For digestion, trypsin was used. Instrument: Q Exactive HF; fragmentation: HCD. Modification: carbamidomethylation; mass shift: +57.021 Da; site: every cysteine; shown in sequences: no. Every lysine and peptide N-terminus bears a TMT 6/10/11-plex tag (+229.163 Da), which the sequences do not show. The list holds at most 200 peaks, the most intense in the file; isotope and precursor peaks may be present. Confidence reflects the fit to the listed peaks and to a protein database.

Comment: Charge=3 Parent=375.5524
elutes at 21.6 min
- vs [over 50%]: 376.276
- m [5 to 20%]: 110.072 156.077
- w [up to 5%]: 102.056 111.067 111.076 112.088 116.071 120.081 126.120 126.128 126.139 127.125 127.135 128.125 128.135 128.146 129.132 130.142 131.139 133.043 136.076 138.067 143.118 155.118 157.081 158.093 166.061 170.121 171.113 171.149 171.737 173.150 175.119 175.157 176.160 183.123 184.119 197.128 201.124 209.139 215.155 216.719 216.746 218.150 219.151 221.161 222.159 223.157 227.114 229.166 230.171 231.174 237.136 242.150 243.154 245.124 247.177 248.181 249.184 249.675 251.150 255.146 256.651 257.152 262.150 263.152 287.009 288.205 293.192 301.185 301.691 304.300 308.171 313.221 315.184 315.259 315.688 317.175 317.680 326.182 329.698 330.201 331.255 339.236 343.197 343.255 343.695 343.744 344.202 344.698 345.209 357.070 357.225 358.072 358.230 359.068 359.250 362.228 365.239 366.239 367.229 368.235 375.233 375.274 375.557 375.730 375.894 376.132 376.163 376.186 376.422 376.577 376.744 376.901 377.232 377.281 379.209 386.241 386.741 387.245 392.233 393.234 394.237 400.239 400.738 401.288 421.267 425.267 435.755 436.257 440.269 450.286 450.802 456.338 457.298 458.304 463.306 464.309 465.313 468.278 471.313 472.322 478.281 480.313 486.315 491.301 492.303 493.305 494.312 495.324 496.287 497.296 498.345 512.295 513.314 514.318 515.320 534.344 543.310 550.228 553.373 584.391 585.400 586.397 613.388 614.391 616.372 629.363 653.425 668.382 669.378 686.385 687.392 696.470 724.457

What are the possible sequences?
YVHGIAVH, 99%

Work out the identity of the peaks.
156.08 y1, 255.15 y2, 326.18 y3, 496.29 y5, 317.18 y6(2+), 393.23 b1, 492.30 b2, 629.36 b3, 315.18 b3(2+), 686.39 b4, 343.70 b4(2+), 400.24 b5(2+), 435.76 b6(2+), 138.07 y1-H2O, 237.14 y2-H2O, 308.17 y3-H2O, 365.24 a1, 464.31 a2, 143.12 int. GI-CO, 171.11 int. GI, 242.15 int. GIA, 379.21 int. HGIA, 110.07 H immonium, 136.08 Y immonium, 230.17 whole tag, 126.12 reporter ion, 126.13 reporter ion, 127.13 reporter ion, 127.14 reporter ion, 128.13 reporter ion, 128.14 reporter ion, 129.13 reporter ion, 130.14 reporter ion, 131.14 reporter ion, 111.08 H immonium iso1, 157.08 y1 iso1, 231.17 whole tag iso1, 243.15 int. GIA iso1, 315.69 b3(2+) iso1, 317.68 y6(2+) iso1, 366.24 a1 iso1, 394.24 b1 iso1, 400.74 b5(2+) iso1, 436.26 b6(2+) iso1, 465.31 a2 iso1, 493.31 b2 iso1, 494.31 b2 iso2, 687.39 b4 iso1